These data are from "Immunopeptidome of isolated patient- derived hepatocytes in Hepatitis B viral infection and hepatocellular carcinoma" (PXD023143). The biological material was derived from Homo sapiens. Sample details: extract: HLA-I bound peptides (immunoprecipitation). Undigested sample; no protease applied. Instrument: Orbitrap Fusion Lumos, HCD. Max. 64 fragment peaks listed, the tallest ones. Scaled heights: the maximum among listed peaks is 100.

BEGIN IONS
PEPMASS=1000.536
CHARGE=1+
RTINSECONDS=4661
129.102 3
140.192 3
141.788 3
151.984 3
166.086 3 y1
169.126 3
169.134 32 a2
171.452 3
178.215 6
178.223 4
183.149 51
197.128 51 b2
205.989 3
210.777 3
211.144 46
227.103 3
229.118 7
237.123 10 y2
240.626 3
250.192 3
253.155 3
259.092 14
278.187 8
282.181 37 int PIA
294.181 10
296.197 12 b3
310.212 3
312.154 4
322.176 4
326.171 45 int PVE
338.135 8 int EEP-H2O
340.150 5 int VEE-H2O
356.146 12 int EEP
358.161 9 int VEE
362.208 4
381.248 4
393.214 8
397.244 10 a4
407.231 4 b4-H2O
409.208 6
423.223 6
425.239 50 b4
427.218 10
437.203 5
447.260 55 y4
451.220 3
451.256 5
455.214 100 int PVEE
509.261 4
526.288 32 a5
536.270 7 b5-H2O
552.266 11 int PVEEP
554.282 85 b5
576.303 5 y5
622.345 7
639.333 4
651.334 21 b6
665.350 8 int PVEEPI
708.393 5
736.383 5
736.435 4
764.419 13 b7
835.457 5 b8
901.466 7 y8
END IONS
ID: VPVEEPIAF
Assignment confidence: 0.99
Modifications: none
Chemical formula: C48H73N9O14
Intensity explained: 70%
Bond coverage: 8 of 8
Protein match: Death-associated protein kinase 1 (DAPK1, P53355)
Location: 864-872